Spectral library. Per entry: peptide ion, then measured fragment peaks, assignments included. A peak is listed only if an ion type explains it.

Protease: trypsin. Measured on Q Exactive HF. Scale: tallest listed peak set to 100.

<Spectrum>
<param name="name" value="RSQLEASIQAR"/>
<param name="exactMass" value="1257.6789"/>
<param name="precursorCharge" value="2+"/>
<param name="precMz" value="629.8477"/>
<x>157.109 158.092 175.119 246.157 355.173 357.182 614.326 621.334 685.363 744.397 754.371 755.381 772.391 774.396 857.478 885.467 1013.518 1015.550 1102.574</x>
<intensity>22 19 100 13 17 13 29 32 18 13 13 14 39 14 30 19 19 13 22</intensity>
<ion>"y1-H2O" "y1-NH3" "y1" "y2" "b3-NH3" "y3-NH3" "b5" "prec-NH3^2+" "b6" "a7" "b7-H2O" "b7-NH3" "b7" "y7" "a8" "b8" "b9" "y9" "y10"</ion>
</Spectrum>
Match confidence: 0.99